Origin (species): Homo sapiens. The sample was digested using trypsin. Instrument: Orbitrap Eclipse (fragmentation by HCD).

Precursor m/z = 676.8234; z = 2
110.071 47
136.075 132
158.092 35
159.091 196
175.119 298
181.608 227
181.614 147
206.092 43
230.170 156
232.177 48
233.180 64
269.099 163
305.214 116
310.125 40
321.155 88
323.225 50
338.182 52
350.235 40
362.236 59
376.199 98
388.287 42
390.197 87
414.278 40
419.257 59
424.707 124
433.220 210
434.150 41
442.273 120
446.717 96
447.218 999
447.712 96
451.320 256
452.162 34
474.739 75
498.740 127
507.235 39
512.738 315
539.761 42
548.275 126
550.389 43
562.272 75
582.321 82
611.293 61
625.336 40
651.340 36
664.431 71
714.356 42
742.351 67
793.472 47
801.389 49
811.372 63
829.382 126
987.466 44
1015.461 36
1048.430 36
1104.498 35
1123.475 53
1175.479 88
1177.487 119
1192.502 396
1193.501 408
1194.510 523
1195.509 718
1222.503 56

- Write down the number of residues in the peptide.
  Residues: 8.

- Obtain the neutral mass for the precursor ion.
  1351.632 Da, the result of (m/z minus 1.00728) times 2.

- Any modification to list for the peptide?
  Yes (a TMTpro tag on the N-terminus and carbamidomethylation on C4).

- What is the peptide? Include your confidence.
  [TMTpro]-GGYC[Carbamidomethyl]SWYR 99%

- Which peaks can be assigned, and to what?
  imm(Y) 136.075, y1-NH3 158.092, imm(W) 159.091, y1 175.119, cleaved tag 305.214, y2-NH3 321.155, y2 338.182, b1 362.236, b2 419.257, y3-NH3 507.235, b3 582.321, y4 611.293, a4 714.356, b4 742.351, a5 801.389, b5-H2O 811.372, b5 829.382, a6 987.466, b6 1015.461

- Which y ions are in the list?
  y1, y2 and y4.

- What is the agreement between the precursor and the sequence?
  Error +1.4 ppm vs. calculated m/z 676.8225.

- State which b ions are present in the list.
  b1, b2, b3, b4, b5 and b6.

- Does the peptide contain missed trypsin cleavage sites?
  None.